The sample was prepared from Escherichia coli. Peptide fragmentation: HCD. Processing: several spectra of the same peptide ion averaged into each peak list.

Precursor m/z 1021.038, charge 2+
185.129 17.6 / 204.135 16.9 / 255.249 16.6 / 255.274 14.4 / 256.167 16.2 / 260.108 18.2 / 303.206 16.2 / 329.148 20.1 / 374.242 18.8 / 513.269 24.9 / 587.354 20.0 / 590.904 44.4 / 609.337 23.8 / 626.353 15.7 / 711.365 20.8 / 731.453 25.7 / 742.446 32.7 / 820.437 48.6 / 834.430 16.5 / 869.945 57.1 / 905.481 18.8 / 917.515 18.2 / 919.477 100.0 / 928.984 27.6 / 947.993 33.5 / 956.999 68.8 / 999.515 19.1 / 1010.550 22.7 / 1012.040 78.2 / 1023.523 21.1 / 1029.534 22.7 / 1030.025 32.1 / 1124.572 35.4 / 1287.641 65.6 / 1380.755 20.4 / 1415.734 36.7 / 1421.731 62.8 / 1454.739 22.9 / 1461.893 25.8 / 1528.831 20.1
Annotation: 919.477 = b18(2+), 1012.040 = parent-H2O(2+), 1287.641 = y13, 869.945 = b17(2+), 820.437 = y16-NH3(2+), 1415.734 = y14, 1124.572 = y12, 947.993 = b19(2+), 928.984 = y18(2+), 513.269 = b5, 1454.739 = b13, 1023.523 = y11, 1528.831 = y15, 329.148 = int AEQ, 587.354 = y7, 374.242 = y4, 917.515 = b8, 185.129 = b2, 204.135 = y2, 834.430 = b16(2+), 303.206 = y3, 256.167 = b3, 626.353 = b6
Top candidate: AIAEQLKYTGNKDAAAAVGK and a sodium ion in place of a proton (+21.982 Da), position not fixed by the fragments (near certain, 99%)
Protein match: Large ribosomal subunit protein uL18 (rplR, P0C018) | Position in protein: 57-76